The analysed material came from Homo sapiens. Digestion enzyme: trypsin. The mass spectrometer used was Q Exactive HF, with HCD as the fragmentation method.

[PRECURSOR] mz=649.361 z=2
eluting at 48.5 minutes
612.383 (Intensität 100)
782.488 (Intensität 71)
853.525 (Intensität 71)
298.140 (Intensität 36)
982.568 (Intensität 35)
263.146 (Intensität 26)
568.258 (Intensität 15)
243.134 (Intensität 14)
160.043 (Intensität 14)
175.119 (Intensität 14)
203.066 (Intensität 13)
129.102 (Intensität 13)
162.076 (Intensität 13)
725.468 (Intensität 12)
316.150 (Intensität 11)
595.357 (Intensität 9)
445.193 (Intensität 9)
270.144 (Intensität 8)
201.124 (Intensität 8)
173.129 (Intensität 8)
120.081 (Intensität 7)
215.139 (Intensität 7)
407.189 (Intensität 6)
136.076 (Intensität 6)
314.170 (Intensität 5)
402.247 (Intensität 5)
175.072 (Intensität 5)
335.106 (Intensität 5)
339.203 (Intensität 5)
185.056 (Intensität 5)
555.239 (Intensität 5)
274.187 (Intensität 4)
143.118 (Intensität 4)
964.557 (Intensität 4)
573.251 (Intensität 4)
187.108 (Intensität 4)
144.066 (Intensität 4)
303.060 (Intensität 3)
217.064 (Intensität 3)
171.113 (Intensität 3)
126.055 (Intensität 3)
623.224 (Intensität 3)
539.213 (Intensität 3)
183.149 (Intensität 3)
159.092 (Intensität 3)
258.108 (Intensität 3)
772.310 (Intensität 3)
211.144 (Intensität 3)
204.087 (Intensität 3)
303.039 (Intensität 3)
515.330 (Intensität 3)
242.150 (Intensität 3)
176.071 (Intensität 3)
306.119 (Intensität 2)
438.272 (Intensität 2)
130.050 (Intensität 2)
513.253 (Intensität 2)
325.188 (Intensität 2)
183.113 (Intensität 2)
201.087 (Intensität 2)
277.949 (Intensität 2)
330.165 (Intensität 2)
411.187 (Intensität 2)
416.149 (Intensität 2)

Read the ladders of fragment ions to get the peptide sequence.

Converting the precursor at m/z 649.361 (2+) to neutral mass gives 1296.707 Da.

y ladder as read from the C-terminus, with water plus a proton (19.018) as the base:
y1 175.119: +156.101 = R
y2 274.187: +99.068 = V
y3 402.247: +128.060 = Q
y4 515.330: +113.083 = L/I
y5 612.383: +97.053 = P
y6 725.468: +113.085 = L/I
y7 782.488: +57.020 = G
y8 853.525: +71.037 = A
y9 982.568: +129.043 = E
From the last y ion up to MH+: 315.15 = a gap (residues unknown)

b ladder from the N-terminus, baseline proton = 1.007:
b2 203.066: +202.059 = possibly A + M, or C + V, or D + S (order not shown)
b3 316.150: +113.084 = L/I
b4 445.193: +129.043 = E
b 573.251: +128.058 = possibly Q, or A + G (order not shown)

From these steps alone: {202.059}LEAGLPLQVR. L = Leu or Ile.

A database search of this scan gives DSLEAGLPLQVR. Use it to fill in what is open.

202.059 = DS (calculated 202.059)
Whole peptide: calculated 1296.704 Da, measured 1296.707.

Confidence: confident
Identified fragments: 175.12 (y1); 274.19 (y2); 402.25 (y3); 515.33 (y4); 612.38 (y5); 725.47 (y6); 782.49 (y7); 853.53 (y8); 982.57 (y9); 203.07 (b2); 316.15 (b3); 445.19 (b4); 573.25 (b6); 595.36 (y5-NH3); 964.56 (y9-H2O); 185.06 (b2-H2O); 298.14 (b3-H2O); 555.24 (b6-H2O); 175.07 (a2); 143.12 (internal GL-CO); 171.11 (internal GL); 173.13 (internal SL-CO); 183.11 (internal SL-H2O); 183.15 (internal LP-CO); 201.09 (internal EA); 201.12 (internal SL); 211.14 (internal LP); 215.14 (internal LE-CO); 242.15 (internal LQ); 243.13 (internal LE); 258.11 (internal EAG); 314.17 (internal LEA); 330.17 (internal SLE); 339.20 (internal PLQ); 438.27 (internal PLQV)